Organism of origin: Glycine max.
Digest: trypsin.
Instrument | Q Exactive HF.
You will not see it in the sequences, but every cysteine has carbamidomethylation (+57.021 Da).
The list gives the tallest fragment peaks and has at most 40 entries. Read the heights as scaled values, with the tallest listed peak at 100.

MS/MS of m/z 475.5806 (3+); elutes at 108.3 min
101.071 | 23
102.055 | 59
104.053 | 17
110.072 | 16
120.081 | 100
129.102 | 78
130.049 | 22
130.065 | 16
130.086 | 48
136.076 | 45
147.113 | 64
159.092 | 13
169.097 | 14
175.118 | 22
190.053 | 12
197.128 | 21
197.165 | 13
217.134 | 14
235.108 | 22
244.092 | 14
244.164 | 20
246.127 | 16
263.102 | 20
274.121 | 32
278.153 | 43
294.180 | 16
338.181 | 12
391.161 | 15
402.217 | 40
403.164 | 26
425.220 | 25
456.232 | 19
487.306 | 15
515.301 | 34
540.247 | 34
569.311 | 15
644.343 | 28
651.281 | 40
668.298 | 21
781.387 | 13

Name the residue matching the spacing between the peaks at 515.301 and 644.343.
The gap equals 129.042 and corresponds to glutamate (E), which has a residue mass of 129.043.

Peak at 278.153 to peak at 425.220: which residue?
Gap: 147.067 | Match: phenylalanine (F) | Residue mass: 147.068

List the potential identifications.
* KLCLELQDFMK, 0.99

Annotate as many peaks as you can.
120.081 F immonium, 129.102 y_1-H2O, 147.113 y_1, 102.055 E immonium, 130.086 y_1-NH3, 278.153 y_2, 402.217 b_3, 651.281 y_5-NH3, 540.247 y_4, 515.301 b_4, 274.121 int LC, 644.343 b_5, 403.164 int CLE, 425.220 y_3, 101.071 Q immonium, 235.108 int DF-CO, 668.298 y_5, 263.102 int DF, 104.053 M immonium, 246.127 int LC-CO, 391.161 int QDF, 487.306 a_4, 244.092 int QD, 781.387 y_6

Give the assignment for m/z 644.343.
The peak at m/z 644.343 is assigned to b_5, which represents the first 5 residues (KLCLE), charge 1+.

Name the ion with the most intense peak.
m/z 120.081 corresponds to F immonium, i.e. the immonium ion of phenylalanine.

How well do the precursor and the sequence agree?
With a calculated m/z of 475.5807, the error comes to -0.3 ppm.